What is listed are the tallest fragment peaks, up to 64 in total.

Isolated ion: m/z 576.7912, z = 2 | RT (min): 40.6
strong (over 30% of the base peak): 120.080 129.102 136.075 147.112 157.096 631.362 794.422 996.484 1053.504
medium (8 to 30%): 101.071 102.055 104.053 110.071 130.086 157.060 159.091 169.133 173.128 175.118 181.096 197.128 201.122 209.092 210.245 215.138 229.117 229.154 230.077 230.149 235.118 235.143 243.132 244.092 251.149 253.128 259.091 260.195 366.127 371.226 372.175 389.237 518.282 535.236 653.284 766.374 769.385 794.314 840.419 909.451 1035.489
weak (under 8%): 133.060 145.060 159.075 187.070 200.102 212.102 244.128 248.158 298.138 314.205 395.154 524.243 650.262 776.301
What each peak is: 102.055 is imm E; 129.102 is a2+; 130.086 is y1-NH3+; 136.075 is imm Y; 145.060 is int(GS); 147.112 is y1+; 157.096 is b2+; 215.138 is int(LE-CO); 243.132 is int(LE); 244.128 is b3+; 259.091 is int(EE); 260.195 is y2+; 366.127 is int(SDY); 371.226 is y3-H2O+; 372.175 is int(LEE); 389.237 is y3+; 518.282 is y4+; 535.236 is int(YLEE); 631.362 is y5+; 794.422 is y6+; 909.451 is y7+; 996.484 is y8+; 1035.489 is y9-H2O+; 1053.504 is y9+
Possible peptides:
* VGSDYLEEIK | 99%
Chemical formula: C51H81N11O19; Mass error: -2.8 ppm; Explained intensity: 58%

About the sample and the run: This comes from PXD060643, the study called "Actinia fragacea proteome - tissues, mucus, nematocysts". The biological material was derived from Actinia fragacea. The sample: extract: SDT buffer protein extract, trypsin digest. Digestion protease: trypsin. Acquisition: HCD on Q Exactive HF.